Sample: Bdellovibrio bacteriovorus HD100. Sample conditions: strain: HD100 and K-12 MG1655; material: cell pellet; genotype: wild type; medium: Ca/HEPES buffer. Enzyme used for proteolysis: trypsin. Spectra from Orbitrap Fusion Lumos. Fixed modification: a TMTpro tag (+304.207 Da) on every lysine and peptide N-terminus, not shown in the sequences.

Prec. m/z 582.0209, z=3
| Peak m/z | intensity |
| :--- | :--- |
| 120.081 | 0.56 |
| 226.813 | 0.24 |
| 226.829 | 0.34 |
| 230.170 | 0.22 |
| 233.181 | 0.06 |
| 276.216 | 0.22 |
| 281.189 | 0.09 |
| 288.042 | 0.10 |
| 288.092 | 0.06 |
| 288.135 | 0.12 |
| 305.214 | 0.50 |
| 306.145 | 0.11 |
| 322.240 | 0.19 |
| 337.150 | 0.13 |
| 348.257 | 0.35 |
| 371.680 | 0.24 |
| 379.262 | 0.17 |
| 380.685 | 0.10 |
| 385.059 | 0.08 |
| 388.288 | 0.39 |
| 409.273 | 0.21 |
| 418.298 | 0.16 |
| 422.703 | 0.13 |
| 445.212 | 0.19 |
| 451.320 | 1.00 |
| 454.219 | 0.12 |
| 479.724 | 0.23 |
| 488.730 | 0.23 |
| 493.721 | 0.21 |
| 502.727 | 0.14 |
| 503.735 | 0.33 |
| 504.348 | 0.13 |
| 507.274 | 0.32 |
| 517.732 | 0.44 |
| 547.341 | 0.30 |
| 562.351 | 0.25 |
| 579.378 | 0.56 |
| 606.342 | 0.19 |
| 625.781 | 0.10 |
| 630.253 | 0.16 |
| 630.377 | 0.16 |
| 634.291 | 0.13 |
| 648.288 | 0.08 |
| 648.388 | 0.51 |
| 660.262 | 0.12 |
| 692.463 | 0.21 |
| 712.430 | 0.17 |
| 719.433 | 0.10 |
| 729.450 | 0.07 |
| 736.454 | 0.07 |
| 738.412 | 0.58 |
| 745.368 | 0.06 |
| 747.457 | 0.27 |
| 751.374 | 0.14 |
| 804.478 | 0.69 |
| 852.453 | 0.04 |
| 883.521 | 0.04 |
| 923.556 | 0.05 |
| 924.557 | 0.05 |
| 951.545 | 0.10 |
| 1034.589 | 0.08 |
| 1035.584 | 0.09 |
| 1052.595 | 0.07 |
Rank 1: LETVGFTLQK, near certain
Mods: only the fixed ones; Formula: C68[13C]14H136N14[15N]4O22; Error: -1.1 ppm; Matched intensity: 44%; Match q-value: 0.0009; Species: Bdellovibrio bacteriovorus; Residues the ladder does not order: none
Annotation: 451.32 -> y1 | 579.38 -> y2 | 692.46 -> y3 | 418.30 -> b1 | 547.34 -> b2 | 648.39 -> b3 | 747.46 -> b4 | 804.48 -> b5 | 951.55 -> b6 | 1052.60 -> b7 | 562.35 -> y2-NH3 | 923.56 -> y5-NH3 | 630.38 -> b3-H2O | 729.45 -> b4-H2O | 1034.59 -> b7-H2O | 288.14 -> internal GFT-H2O | 306.15 -> internal GFT | 120.08 -> imm(F) | 305.21 -> tag ion | 924.56 -> y5-NH3 isotope | 1035.58 -> b7-H2O isotope